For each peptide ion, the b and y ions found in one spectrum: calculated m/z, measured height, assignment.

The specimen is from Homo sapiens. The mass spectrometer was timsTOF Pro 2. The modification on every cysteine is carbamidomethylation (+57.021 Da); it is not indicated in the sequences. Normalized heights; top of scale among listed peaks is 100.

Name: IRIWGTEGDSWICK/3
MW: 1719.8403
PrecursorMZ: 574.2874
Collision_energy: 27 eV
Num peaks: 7
270.192 72 b2
307.143 37 y2
420.228 97 y3
626.377 100 b5
693.339 37 y5
727.425 32 b6
865.387 34 y7

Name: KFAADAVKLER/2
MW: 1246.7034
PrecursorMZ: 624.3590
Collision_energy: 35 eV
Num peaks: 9
417.246 70 y3
533.272 31 b5
545.341 100 y4
703.377 54 b7
715.446 34 y6
830.473 30 y7
901.510 64 y8
972.547 41 y9
1119.616 34 y10

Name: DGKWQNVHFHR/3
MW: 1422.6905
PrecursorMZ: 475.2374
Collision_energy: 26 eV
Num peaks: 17
298.656 45 y4^2+
312.178 26 y2
348.190 34 y5^2+
405.212 18 y6^2+
459.246 80 y3
469.241 18 y7^2+
483.233 100 b8^2+
562.281 28 y8^2+
596.305 18 y4
615.289 18 b5
625.297 8 b10^2+
626.328 27 y9^2+
695.374 8 y5
729.331 62 b6
809.417 8 y6
828.400 45 b7
937.475 27 y7

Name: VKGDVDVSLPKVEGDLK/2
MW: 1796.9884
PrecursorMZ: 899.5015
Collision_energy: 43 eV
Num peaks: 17
260.197 71 y2
400.219 49 b4
432.245 68 y4
499.287 63 b5
561.288 59 y5
614.314 13 b6
713.383 45 b7
800.415 13 b8
885.504 41 y8
913.499 35 b9
998.588 100 y9
1085.620 36 y10
1184.688 29 y11
1299.715 56 y12
1366.758 14 b13
1398.784 13 y13
1698.927 14 y16

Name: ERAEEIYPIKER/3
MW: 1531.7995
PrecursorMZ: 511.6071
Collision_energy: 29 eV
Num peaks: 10
321.700 44 y5^2+
432.257 44 y3
486.231 49 b4
545.341 50 y4
615.273 100 b5
642.393 73 y5
728.357 39 b6
805.457 24 y6
891.421 13 b7
1047.583 37 y8

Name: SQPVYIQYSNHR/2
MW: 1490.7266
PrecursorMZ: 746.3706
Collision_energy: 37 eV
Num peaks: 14
312.178 10 y2
313.151 14 b3
412.219 40 b4
426.221 41 y3
513.253 53 y4
575.282 93 b5
676.316 49 y5
688.366 33 b6
804.375 100 y6
816.425 54 b7
917.459 25 y7
1080.522 52 y8
1179.591 40 y9
1276.643 38 y10

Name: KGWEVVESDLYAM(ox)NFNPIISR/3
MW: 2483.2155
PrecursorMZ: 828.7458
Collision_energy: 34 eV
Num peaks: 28
262.151 83 y2
293.190 33 y5^2+
375.235 60 y3
414.716 24 b7^2+
458.232 29 b8^2+
515.746 10 b9^2+
554.284 23 y9^2+
572.288 20 b10^2+
585.372 92 y5
589.803 100 y10^2+
600.314 18 b5
653.819 33 b11^2+
671.335 13 y11^2+
699.382 48 b6
699.415 47 y6
819.877 29 b14^2+
846.483 40 y7
893.411 9 b15^2+
893.427 10 y15^2+
950.433 58 b16^2+
960.526 21 y8
1030.484 18 b9
1143.568 19 b10
1155.559 40 b20^2+
1178.568 20 y20^2+
1178.599 17 y10
1306.631 50 b11
1524.704 19 b13